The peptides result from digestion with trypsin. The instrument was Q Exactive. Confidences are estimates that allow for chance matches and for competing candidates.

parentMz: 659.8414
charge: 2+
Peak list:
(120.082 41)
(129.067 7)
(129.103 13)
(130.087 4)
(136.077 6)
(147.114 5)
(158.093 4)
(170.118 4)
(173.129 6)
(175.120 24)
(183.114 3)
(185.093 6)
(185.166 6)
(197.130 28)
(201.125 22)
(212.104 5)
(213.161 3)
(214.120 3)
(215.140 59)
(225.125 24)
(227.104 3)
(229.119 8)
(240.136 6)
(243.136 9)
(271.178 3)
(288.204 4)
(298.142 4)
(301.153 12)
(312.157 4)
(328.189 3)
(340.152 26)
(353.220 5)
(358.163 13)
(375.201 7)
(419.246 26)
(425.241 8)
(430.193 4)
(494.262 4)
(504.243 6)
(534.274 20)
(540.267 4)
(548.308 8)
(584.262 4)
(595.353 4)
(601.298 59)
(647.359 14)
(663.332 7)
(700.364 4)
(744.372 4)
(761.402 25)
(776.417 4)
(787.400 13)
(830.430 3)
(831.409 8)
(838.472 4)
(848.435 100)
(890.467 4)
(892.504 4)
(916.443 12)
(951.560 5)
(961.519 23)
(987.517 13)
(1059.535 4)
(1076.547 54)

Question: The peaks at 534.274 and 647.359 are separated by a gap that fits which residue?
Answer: The two peaks differ by 113.085; this matches leucine or isoleucine (L/I), residue mass 113.084.

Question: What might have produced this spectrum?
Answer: EIDISNIDMLR, very strong, 99%

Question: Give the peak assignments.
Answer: y1 175.120 | y2 288.204 | y3 419.246 | y4 534.274 | y5 647.359 | y6 761.402 | y7 848.435 | y8 961.519 | y9 1076.547 | b2 243.136 | b3 358.163 | y1-17 158.093 | y2-17 271.178 | y6-17 744.372 | y7-18 830.430 | y7-17 831.409 | b2-18 225.125 | b3-18 340.152 | b5-18 540.267 | a2 215.140 | internal-IS-28 173.129 | internal-IS-18 183.114 | internal-IS 201.125 | internal-ID 229.119 | internal-DISN 430.193

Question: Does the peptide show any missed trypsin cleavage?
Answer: Zero missed sites.